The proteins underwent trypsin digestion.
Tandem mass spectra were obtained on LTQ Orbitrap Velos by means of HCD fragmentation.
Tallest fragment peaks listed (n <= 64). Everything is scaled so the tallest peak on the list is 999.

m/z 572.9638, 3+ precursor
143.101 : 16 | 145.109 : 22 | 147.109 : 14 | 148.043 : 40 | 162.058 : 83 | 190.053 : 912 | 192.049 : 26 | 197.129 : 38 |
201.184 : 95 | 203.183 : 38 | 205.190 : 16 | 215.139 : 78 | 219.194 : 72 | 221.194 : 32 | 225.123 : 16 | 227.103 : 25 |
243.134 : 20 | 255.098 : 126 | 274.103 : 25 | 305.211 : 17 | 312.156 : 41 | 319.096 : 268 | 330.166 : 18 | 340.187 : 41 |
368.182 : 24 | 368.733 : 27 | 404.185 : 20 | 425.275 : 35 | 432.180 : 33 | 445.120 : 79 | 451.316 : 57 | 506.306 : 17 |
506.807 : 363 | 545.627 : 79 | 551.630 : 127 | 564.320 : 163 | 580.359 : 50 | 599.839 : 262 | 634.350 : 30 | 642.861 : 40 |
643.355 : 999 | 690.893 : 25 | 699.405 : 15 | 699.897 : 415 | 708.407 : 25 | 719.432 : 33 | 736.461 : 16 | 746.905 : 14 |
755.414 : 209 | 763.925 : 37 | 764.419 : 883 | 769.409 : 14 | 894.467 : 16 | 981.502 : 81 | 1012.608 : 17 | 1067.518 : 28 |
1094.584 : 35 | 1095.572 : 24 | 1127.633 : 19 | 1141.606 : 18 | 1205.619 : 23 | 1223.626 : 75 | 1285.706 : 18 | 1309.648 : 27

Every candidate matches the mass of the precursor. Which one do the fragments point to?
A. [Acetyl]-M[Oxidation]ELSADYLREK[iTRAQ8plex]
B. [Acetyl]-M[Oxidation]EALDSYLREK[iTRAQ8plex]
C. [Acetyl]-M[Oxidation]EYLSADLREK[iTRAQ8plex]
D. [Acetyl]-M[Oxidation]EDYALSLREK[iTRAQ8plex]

Option A, [Acetyl]-M[Oxidation]ELSADYLREK[iTRAQ8plex]. Matched fragment ions of the b and y series: 17 for A, 11 for B, 9 for C and 9 for D.

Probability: 0.99
Assigned peaks: 162.058 a1+, 190.053 b1+, 215.139 internal-EL-CO, 225.123 internal-EL-H2O, 243.134 internal-EL, 255.098 b2-CH4SO+, 274.103 internal-SAD, 305.211 whole tag, 312.156 internal-ELS-H2O, 319.096 b2+, 330.166 internal-ELS, 368.182 b3-CH4SO+, 368.733 y3++, 404.185 a3+, 425.275 y4++, 432.180 b3+, 451.316 y1+, 506.807 y5++, 551.630 parent-CH4SO+++, 564.320 y6++, 580.359 y2+, 599.839 y7++, 634.350 y8-H2O++, 643.355 y8++, 690.893 y9-H2O++, 699.897 y9++, 719.432 y3-NH3+, 736.461 y3+, 755.414 y10-H2O++, 764.419 y10++, 1012.608 y5+, 1127.633 y6+, 1285.706 y8+